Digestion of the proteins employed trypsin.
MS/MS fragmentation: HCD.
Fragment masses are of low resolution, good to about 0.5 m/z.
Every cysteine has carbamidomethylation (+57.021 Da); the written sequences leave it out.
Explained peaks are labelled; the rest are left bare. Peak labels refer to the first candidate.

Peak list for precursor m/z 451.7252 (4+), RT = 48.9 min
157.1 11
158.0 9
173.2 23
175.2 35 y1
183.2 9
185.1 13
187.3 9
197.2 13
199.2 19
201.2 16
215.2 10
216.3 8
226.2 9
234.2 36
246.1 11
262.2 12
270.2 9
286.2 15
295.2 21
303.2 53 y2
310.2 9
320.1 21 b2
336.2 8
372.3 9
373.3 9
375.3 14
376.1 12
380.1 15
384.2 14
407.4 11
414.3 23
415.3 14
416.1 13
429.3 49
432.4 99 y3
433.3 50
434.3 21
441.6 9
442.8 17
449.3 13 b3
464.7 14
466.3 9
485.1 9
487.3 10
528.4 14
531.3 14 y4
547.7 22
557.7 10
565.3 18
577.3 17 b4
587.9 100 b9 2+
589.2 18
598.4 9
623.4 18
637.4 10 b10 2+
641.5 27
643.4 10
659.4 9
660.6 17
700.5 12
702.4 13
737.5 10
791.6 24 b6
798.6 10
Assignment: RYEQLTHMDVVEQR (99%)
Modifications: none; Elemental formula: C76H122N24O25S; Monoisotopic mass: 1802.8734 Da; Bond coverage: 9 of 13; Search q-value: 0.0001; From protein: Uridylate kinase (pyrH, Q9RU81); Location: 185-198; Precursor neutral mass: 1802.872 Da; Order taken from the database: R1-Y2, L5-T6, H7-D9